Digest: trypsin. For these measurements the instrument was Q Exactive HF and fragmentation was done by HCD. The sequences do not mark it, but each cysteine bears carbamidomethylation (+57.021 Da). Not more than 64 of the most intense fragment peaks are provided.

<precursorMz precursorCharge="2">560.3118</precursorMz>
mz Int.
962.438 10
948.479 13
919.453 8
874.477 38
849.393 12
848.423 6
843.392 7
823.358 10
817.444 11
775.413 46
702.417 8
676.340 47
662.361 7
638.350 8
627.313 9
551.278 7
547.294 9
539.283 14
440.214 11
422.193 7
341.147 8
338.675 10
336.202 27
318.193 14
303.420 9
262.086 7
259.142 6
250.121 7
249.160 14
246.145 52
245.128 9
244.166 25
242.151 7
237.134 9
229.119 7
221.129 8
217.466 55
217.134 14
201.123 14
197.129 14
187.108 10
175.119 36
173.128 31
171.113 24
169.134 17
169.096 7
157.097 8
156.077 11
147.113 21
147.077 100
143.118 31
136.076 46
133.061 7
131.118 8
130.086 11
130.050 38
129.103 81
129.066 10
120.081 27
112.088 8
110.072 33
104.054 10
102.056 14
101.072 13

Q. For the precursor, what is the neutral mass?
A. 1118.609 Da, where the mass equals 2 times (m/z − 1.00728).

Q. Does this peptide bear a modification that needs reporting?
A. None.

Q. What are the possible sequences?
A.
* HVVPNEVVVQ 0.99

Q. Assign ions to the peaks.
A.
- 101.072: Imm-Q
- 102.056: Imm-E
- 110.072: Imm-H
- 129.066: y1-H2O
- 130.050: y1-NH3
- 147.077: y1
- 229.119: y2-NH3
- 237.134: b2
- 246.145: y2
- 318.193: b3-H2O
- 336.202: b3
- 338.675: b6^2
- 341.147: internal PNE
- 440.214: internal VPNE
- 539.283: internal PNEVV
- 547.294: b5
- 638.350: internal PNEVVV
- 676.340: b6
- 775.413: b7
- 874.477: b8

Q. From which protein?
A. Gelsolin (GSN, P06396), residues 178 to 187; the same sequence is also encoded elsewhere (other genes: 1).

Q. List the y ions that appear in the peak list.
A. y1 and y2.

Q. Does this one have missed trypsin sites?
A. Count: 0.

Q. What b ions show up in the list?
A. b2, b3, b5, b6, b7 and b8.